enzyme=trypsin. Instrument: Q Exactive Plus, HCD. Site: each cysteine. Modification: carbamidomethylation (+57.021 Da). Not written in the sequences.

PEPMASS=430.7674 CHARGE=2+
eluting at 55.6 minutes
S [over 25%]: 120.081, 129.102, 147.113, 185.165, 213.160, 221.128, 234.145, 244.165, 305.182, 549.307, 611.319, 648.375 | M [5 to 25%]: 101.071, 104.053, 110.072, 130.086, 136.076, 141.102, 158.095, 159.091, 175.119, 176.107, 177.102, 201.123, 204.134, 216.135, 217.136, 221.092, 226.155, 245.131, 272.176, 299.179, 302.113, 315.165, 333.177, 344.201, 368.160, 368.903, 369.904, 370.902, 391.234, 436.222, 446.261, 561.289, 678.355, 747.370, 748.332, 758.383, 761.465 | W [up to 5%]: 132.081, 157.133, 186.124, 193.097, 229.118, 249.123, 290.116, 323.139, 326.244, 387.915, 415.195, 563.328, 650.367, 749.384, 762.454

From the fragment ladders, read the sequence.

Precursor: m/z 430.7674; charge: 2+; neutral mass: 859.520 Da.

y-ion series, C-terminus onward, starting at 19.018 (water plus a proton):
y1 147.113: +128.095 = K
y2 234.145: +87.032 = S
y3 305.182: +71.037 = A
y4 436.222: +131.040 = M
y5 549.307: +113.085 = L/I
y6 648.375: +99.068 = V
y7 761.465: +113.090 = L/I
From: last y ion; to: whole peptide (MH+); difference: 99.06 = V

Peptide matched to the spectrum: VLVLMASK, computed mass 859.520 Da. The ladders do not distinguish L from I.

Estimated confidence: very strong, 99%
Assignments: 185.17 (a(2)) | 213.16 (b(2)) | 648.38 (y(6)) | 129.10 (y(1)-H2O) | 147.11 (y(1)) | 305.18 (y(3)) | 549.31 (y(5)) | 234.15 (y(2)) | 436.22 (y(4)) | 344.20 (internal VLM) | 761.47 (y(7)) | 130.09 (y(1)-NH3) | 216.14 (y(2)-H2O) | 104.05 (Imm-M) | 326.24 (internal LVL) | 290.12 (internal MAS)